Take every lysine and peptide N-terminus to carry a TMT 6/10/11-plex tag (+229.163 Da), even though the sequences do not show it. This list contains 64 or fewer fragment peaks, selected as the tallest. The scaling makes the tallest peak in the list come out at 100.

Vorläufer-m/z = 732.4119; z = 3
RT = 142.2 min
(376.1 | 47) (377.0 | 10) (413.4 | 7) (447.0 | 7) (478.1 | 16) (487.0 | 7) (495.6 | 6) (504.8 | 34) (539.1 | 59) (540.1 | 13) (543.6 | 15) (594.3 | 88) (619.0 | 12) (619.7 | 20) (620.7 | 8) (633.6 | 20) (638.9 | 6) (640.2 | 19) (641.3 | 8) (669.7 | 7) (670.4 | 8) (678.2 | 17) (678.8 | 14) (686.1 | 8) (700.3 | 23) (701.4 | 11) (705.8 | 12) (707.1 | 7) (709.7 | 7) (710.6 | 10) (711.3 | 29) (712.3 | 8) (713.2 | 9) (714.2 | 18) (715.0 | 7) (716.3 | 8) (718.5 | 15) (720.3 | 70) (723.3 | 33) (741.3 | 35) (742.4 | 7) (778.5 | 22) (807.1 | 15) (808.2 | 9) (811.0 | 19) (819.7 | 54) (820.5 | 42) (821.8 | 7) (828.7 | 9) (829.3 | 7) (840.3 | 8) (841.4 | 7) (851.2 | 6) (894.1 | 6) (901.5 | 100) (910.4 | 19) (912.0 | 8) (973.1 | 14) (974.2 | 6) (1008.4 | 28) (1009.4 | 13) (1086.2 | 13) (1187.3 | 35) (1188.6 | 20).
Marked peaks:
ion	m/z
y(1) +K	376.1
y(2) +Y	539.1
y(3) +T	640.2
y(4) +T	741.3
y(5) +V	840.3
y(7) +PA	1008.4
y(7)^2	504.8
y(11)^2	720.3
b(8)^2	543.6
b(9) +T	1187.3
b(9)^2	594.3
b(11)^2 +PA	678.2
b(13)^2 +VT	778.5
b(14)^2 +T	828.7
b(10)-H2O^2	633.6
b(14)-H2O^2	819.7
b(15)-H2O^2	901.5
y(1)+i	377.0
y(2)+i	540.1
y(3)+i	641.3
y(4)+i	742.4
y(7)+i	1009.4
What it could be:
1. EVIDASELTPAVTTYK (almost certain, 99%)
Molecular formula: C93[13C]8H165N19[15N]2O32; Calculated mass: 2194.2139 Da; Matched intensity: 58%; Backbone bonds with an ion: 8 of 15; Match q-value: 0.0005; Organism: Streptococcus sp.; Observed mass: 2194.214 Da; Cleavage: one end was not made by the enzyme

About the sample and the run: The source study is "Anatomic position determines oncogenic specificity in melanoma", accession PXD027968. Sample from Homo sapiens. Recorded for this sample: strain: WM3918; material: melanoma cells; genotype: CRKL overexpression; extract: anti-V5 immunoprecipitation; multiplexed groups: V5-tagged CRKL bait (6 replicates) and untagged CRKL control (5 replicates). The proteins had been digested by trypsin. Setup: Orbitrap Fusion Lumos, CID. Expect fragment mass errors of up to 0.5 m/z.